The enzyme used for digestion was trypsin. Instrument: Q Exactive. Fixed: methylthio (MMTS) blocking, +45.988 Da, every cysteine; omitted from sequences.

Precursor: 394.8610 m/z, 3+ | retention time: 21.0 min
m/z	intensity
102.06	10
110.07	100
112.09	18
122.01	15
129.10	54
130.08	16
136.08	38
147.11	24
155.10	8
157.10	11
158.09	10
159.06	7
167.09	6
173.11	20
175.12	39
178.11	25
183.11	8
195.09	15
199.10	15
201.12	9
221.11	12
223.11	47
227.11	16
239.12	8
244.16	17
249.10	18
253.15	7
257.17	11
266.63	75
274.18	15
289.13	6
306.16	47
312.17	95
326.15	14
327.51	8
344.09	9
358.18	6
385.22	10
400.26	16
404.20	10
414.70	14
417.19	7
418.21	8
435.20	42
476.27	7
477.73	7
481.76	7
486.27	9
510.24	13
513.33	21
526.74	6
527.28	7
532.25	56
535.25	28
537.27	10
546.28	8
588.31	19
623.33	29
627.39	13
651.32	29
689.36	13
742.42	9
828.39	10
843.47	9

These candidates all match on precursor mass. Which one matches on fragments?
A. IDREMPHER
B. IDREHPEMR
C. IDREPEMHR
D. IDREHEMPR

B, namely IDREHPEMR. Matched b and y ion counts: 4 for A, 9 for B, 5 for C and 7 for D.

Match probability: 99%
Fragment annotation: 102.06 E immonium | 110.07 H immonium | 112.09 R-NH3 immonium | 158.09 y1-NH3 | 175.12 y1 | 266.63 y4++ | 289.13 y2-NH3 | 306.16 y2 | 326.15 y5-H2O++ | 385.22 b3 | 417.19 y3-H2O | 435.20 y3 | 477.73 y7++ | 526.74 y8-NH3++ | 532.25 y4 | 535.25 y8++ | 623.33 a5 | 651.32 b5